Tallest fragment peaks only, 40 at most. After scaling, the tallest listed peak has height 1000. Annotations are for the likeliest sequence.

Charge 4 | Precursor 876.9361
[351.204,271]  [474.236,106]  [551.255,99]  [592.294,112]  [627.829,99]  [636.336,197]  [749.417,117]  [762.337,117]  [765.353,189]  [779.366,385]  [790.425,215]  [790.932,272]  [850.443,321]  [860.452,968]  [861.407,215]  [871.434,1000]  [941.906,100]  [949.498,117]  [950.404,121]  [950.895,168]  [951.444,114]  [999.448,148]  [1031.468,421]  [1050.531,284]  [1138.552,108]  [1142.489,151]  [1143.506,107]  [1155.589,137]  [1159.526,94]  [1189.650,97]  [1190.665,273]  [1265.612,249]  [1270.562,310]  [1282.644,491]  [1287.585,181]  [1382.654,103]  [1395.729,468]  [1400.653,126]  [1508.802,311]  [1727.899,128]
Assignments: y7+ at 871.434, y8+ +C(cam) at 1031.468, y9+ +Q at 1159.526, y10+ +Q at 1287.585, y11+ +L at 1400.653, b10++ at 592.294, b11+ +V at 1282.644, b12+ +L at 1395.729, b13+ +I at 1508.802, b14++ +A at 790.425, y9-NH3+ at 1142.489, y10-NH3+ at 1270.562, y11-H2O+ at 1382.654, b11-NH3+ at 1265.612, b14++ M+1 at 790.932
First choice: DLGEEHFK(cam)GLVLIAFSQYLQQC(cam)PFDEHVK (very low, 20%); alternatively DLGEEH(cam)FKGLVLIAFSQYLQQC(cam)PFDEHVK (very low, 5%); alternatively other (medium, 75%)
The fragments leave the site open.
Observed mass: 3503.715 Da

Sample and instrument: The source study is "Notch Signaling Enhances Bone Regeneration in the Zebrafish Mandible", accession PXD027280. The sample derives from Danio rerio. Sample conditions: material: regenerating mandible tissue. The proteins were cleaved with trypsin. Instrument for these spectra: Q Exactive HF. Charge deconvolution was applied to those fragments whose charge was readable.